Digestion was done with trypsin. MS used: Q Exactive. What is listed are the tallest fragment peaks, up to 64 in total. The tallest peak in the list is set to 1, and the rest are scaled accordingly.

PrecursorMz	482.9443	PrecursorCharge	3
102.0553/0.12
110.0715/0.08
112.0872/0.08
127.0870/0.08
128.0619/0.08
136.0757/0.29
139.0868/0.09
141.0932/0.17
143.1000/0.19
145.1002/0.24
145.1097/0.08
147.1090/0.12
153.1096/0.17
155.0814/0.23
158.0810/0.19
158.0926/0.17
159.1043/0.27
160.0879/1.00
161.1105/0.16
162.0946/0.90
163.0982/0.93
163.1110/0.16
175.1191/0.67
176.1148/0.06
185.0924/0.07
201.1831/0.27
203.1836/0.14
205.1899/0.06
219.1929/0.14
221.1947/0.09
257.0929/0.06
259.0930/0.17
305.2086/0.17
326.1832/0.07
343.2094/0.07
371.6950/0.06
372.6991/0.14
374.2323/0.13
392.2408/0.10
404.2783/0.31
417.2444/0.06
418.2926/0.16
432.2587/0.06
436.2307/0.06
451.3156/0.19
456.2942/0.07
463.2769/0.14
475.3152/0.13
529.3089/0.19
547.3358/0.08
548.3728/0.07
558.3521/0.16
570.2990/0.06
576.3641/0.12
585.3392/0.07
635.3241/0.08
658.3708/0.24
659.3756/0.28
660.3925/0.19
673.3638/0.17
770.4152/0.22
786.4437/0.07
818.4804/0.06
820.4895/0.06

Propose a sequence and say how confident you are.
(itraq8)-VATTPGSPSLGR
Conf.: very strong, 99%

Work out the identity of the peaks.
ion	m/z
y1	175.1191
y4	432.2587
y5	529.3089
y7	673.3638
y8	770.4152
y9++	436.2307
b1	404.2783
b2	475.3152
b3	576.3641
y1-NH3	158.0926
b3-H2O	558.3521
a3	548.3728
R-NH3 immonium	112.0872